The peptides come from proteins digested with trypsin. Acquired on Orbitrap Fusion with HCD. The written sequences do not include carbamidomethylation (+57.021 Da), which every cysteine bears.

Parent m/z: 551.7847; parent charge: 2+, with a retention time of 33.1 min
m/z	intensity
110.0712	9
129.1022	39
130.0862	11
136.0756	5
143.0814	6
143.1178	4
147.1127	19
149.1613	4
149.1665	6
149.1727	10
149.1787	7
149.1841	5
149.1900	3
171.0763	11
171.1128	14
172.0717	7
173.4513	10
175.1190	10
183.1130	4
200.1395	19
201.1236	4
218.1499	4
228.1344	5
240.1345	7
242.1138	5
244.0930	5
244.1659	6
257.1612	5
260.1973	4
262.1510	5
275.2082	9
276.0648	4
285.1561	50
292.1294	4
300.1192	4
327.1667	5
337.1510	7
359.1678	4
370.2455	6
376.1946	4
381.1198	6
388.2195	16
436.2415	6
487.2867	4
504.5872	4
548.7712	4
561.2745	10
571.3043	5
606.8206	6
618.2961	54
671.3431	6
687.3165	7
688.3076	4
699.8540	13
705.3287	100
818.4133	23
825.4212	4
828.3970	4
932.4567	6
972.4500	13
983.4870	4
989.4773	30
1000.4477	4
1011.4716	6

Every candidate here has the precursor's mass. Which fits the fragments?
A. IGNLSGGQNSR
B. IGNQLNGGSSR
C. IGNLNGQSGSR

A, IGNLSGGQNSR. The b and y ion matches total 11 for A, 7 for B and 8 for C.

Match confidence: confident, 99%
Fragment assignments:
- y1, 175.12
- y2, 262.15
- y3, 376.19
- y5, 561.27
- y6, 618.30
- y7, 705.33
- y8, 818.41
- y9, 932.46
- y10, 989.48
- b2, 171.11
- b3, 285.16
- y3-NH3, 359.17
- y7-H2O, 687.32
- y7-NH3, 688.31
- y10-NH3, 972.45
- a2, 143.12
- a3, 257.16
- internal-GN, 172.07
- internal-LS-H2O, 183.11
- internal-NL-CO, 200.14
- internal-LS, 201.12
- internal-NL, 228.13